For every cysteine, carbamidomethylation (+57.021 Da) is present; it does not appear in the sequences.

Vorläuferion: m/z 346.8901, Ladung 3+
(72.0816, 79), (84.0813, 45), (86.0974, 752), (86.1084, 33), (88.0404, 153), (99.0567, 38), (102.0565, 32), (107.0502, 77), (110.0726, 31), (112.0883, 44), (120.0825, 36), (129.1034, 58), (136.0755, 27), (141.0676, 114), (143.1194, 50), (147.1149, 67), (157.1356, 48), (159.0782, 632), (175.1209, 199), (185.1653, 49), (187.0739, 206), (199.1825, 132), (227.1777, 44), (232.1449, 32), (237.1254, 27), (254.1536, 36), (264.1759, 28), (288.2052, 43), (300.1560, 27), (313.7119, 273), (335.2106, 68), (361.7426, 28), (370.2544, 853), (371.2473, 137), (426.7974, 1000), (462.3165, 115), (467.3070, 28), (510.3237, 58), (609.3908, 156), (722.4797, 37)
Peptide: DALIVRPVR, probability 99%
Elemental formula: C46H83N15O12
Calculated monoisotopic mass: 1037.6346 Da
Protein: ADP-dependent glucokinase (ADPGK, Q9BRR6)
Residues: 62-70
Measured neutral mass: 1037.648 Da
Termini: one end was not made by the enzyme
What each peak is:
(72.0816, 79) <immonium V>, (84.0813, 45) <unknown>, (86.0974, 752) <immonium L/I>, (86.1084, 33) <unknown>, (88.0404, 153) <a1>, (99.0567, 38) <unknown>, (102.0565, 32) <unknown>, (107.0502, 77) <unknown>, (110.0726, 31) <unknown>, (112.0883, 44) <immonium R-NH3>, (120.0825, 36) <unknown>, (129.1034, 58) <unknown>, (136.0755, 27) <unknown>, (141.0676, 114) <unknown>, (143.1194, 50) <unknown>, (147.1149, 67) <unknown>, (157.1356, 48) <unknown>, (159.0782, 632) <a2>, (175.1209, 199) <y1>, (185.1653, 49) <unknown>, (187.0739, 206) <b2>, (199.1825, 132) <int. LI-CO>, (227.1777, 44) <int. LI>, (232.1449, 32) <unknown>, (237.1254, 27) <unknown>, (254.1536, 36) <unknown>, (264.1759, 28) <y4++>, (288.2052, 43) <unknown>, (300.1560, 27) <b3>, (313.7119, 273) <y5++>, (335.2106, 68) <unknown>, (361.7426, 28) <y6-NH3++>, (370.2544, 853) <y6++>, (371.2473, 137) <y3>, (426.7974, 1000) <y7++>, (462.3165, 115) <y8++>, (467.3070, 28) <unknown>, (510.3237, 58) <y4-NH3>, (609.3908, 156) <y5-NH3>, (722.4797, 37) <y6-NH3>

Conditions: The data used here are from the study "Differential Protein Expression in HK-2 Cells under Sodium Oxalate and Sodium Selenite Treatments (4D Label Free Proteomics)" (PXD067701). Sample from Homo sapiens. The sample: strain: HK-2; material: cells. Proteolytic enzyme: trypsin. Mass spectrometer Q Exactive, fragmentation HCD.